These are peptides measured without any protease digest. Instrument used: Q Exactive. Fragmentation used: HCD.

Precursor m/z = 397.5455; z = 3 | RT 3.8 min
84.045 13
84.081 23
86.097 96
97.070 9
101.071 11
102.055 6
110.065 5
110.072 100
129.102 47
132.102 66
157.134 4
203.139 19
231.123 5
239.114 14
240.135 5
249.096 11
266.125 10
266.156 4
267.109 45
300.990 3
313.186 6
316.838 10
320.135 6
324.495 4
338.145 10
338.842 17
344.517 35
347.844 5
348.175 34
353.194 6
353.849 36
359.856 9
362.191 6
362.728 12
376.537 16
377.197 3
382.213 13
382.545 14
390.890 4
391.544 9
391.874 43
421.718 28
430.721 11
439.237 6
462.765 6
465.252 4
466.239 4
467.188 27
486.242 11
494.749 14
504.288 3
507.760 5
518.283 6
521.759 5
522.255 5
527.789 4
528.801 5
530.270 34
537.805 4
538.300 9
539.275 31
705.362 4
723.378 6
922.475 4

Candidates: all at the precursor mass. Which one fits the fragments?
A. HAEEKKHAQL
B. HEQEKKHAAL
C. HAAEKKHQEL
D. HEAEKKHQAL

D
b and y ions with a match: 9 for A, 6 for B, 2 for C and 12 for D.

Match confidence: 90%
Ion assignments: imm E-H2O (84.045) | imm K-NH3 (84.081) | imm L/I (86.097) | imm Q (101.071) | imm E (102.055) | imm H (110.072) | y1 (132.102) | y2 (203.139) | a2 (239.114) | b2-H2O (249.096) | internal HQ (266.125) | b2 (267.109) | y3-H2O (313.186) | b3-H2O (320.135) | b3 (338.145) | b6^2+ (362.191) | y6^2+ (362.728) | p-H2O^3+ (391.544) | p-NH3^3+ (391.874) | b7-H2O^2+ (421.718) | b7^2+ (430.721) | y8^2+ (462.765) | b4 (467.188) | b8-NH3^2+ (486.242) | b8^2+ (494.749) | y9-H2O^2+ (518.283) | b9-NH3^2+ (521.759) | b9^2+ (530.270) | b6-H2O (705.362) | b6 (723.378)